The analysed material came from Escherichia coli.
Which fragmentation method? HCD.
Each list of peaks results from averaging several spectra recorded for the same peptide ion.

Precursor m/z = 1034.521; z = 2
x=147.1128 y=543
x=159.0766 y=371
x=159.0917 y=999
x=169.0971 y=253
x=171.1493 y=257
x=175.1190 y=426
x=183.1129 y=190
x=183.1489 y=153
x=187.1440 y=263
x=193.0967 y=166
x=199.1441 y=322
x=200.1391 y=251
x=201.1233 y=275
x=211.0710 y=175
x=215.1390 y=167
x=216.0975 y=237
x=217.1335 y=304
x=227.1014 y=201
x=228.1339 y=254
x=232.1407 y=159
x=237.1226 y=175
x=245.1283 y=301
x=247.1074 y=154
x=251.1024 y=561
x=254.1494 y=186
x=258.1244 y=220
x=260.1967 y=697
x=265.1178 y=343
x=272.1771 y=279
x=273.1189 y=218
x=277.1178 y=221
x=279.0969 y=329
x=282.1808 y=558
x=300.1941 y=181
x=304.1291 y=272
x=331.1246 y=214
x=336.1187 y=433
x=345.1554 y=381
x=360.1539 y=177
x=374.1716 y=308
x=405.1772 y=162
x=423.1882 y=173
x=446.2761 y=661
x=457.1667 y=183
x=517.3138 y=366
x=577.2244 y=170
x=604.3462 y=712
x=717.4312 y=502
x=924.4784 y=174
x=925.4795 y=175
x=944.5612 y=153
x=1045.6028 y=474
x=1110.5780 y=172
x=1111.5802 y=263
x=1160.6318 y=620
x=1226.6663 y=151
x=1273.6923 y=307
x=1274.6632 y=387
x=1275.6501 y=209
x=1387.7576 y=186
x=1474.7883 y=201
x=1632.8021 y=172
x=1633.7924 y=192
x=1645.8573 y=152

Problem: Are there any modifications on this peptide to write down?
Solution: No modifications to list.

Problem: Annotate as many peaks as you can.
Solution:
147.1128  y1
260.1967  y2
446.2761  y3
517.3138  y4
604.3462  y5
717.4312  y6
944.5612  y8
1045.6028  y9
1160.6318  y10
1387.7576  y12
1474.7883  y13
1645.8573  y15
159.0766  b2
423.1882  b4
304.1291  b3-H2O
405.1772  b4-H2O
577.2244  b6-NH3
183.1129  int(LS-H2O)
200.1391  int(NI-CO)
201.1233  int(LS)
216.0975  int(TN)
228.1339  int(NI)
237.1226  int(YT-CO)
247.1074  int(YT-H2O)
258.1244  int(AW)
265.1178  int(YT)
273.1189  int(TGN)
331.1246  int(DTN)
345.1554  int(SAW)
360.1539  int(TGNS)
159.0917  Imm-W

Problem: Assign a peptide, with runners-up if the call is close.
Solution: {"TGYTGNSNIDTNILSAWLK": "99%"}

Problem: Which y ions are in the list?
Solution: y1, y2, y3, y4, y5, y6, y8, y9, y10, y12, y13 and y15.

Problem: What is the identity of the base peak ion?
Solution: m/z 159.0917 is identified as Imm-W, representing the immonium ion of tryptophan.

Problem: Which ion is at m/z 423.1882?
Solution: m/z 423.1882 is identified as b4, representing the first 4 residues (TGYT), charge 1+.